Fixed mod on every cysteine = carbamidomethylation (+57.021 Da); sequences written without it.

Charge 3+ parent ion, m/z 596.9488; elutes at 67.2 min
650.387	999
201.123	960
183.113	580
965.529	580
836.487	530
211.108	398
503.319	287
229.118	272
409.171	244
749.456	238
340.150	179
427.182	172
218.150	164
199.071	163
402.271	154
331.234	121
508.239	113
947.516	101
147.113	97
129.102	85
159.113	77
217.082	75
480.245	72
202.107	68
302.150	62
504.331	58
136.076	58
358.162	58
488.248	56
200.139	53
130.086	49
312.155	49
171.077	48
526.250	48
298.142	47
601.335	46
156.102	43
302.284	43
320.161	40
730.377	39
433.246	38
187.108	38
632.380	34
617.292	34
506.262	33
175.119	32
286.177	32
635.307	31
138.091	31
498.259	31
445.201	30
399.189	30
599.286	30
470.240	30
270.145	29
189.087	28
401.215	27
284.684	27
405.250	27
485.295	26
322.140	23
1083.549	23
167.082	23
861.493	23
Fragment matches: 147.11 y1, 218.15 y2, 183.11 y3 2+, 1083.55 y9, 129.10 y1-H2O, 130.09 y1-NH3, 200.14 y2-H2O, 201.12 y2-NH3
Leading candidate: QMM(+15.99)DAIQEADKFFAK
Match probability: 65%
Lower-ranked matches: QM(+15.99)MDAIQEADKFFAK, 25%
The site of the modification is ambiguous.
Source protein: RHD3b, RHD3/Sey1 family GTPase involved in the ER-to-Golgi traffic (RHD3b, D7FSH8) | Position in protein: 387-401
Looks chimeric with: EVESVFTALAK (2+), giving 229.12 b2, 331.23 y3, 358.16 b3, 402.27 y4, 503.32 y5, 650.39 y6, 749.46 y7, 836.49 y8, 965.53 y9

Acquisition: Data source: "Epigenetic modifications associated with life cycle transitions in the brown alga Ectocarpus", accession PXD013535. Sampled organism(s): Ectocarpus siliculosus. Protease used: trypsin. The instrument was Q Exactive HF-X, and the fragmentation method was HCD.